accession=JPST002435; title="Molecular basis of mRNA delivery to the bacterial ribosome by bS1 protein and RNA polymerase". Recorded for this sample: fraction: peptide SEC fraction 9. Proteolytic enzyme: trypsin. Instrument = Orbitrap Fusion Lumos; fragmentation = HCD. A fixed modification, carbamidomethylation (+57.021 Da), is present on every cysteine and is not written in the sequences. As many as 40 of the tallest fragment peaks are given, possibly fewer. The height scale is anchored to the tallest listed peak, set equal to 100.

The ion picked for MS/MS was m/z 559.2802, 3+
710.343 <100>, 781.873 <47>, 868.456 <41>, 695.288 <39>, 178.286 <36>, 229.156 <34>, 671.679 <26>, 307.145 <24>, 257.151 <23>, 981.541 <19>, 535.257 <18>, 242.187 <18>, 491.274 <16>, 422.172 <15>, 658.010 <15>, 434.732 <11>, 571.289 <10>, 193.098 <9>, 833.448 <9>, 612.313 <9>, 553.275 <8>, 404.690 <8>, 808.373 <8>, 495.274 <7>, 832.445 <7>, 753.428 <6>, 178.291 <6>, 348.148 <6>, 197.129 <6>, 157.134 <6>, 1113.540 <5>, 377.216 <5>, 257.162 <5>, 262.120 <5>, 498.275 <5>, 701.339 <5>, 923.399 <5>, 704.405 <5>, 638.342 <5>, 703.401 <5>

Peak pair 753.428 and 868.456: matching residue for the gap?
For a gap of 115.028, the match is aspartate (D), with residue mass 115.027.

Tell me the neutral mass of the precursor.
In daltons, 1674.819, from (m/z − 1.00728) × 3.

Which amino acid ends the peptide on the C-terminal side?
Lysine, K.

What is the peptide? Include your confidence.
{"LE[Methyl]ARPTADLCIDCK": 0.90}

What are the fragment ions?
{"229.156": "a2", "257.151": "b2", "307.145": "y2", "348.148": "y5^2", "377.216": "b7^2", "404.690": "y6^2", "422.172": "y3", "434.732": "b8^2", "491.274": "b9^2", "535.257": "y4", "553.275": "p-H2O^3", "571.289": "b10^2", "695.288": "y5", "701.339": "y12-H2O^2", "710.343": "y12^2", "753.428": "b7", "781.873": "y13^2", "808.373": "y6", "868.456": "b8", "923.399": "y7", "981.541": "b9"}

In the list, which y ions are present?
y2, y3, y4, y5, y6, y7, y12 and y13.

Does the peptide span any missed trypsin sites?
Missed cleavages: none.

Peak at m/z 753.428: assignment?
m/z 753.428: b7, the first 7 residues (LEARPTA), charge 1+.

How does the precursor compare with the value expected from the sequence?
The expected m/z is 559.2763, making the error +7.1 ppm.